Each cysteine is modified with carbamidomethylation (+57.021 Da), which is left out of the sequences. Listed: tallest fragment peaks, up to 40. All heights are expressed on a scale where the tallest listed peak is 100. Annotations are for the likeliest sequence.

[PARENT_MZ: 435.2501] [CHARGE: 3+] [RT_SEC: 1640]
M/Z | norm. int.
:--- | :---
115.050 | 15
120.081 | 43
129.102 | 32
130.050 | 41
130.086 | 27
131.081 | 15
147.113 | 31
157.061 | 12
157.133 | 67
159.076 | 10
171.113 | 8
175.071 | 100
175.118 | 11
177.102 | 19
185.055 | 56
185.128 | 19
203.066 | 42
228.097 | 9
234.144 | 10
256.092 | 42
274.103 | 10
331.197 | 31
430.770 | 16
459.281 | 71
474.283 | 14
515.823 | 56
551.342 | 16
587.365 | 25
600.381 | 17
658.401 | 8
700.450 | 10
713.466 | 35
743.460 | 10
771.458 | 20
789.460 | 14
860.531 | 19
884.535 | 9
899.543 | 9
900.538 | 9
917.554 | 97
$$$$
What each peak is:
y1: 147.113
y2: 234.144
y3: 331.197
y5: 600.381
y6: 713.466
y7: 860.531
y7++: 430.770
y8: 917.554
y8++: 459.281
y9++: 515.823
y10++: 551.342
b2: 203.066
b3: 274.103
y1-H2O: 129.102
y1-NH3: 130.086
y8-H2O: 899.543
b2-H2O: 185.055
b3-H2O: 256.092
a2: 175.071
int SA-CO: 131.081
int AL-CO: 157.133
int SA: 159.076
int LG: 171.113
int AL: 185.128
int GFLR: 474.283
imm(F): 120.081
Putative IDs:
1. DSALGFLRIPSK - 99%
Error: -0.9 ppm | Explained intensity: 81% | Backbone bonds with an ion: 9 of 11 | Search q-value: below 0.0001

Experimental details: Enzymatic digestion was performed using trypsin. Measured on Orbitrap Exploris 480.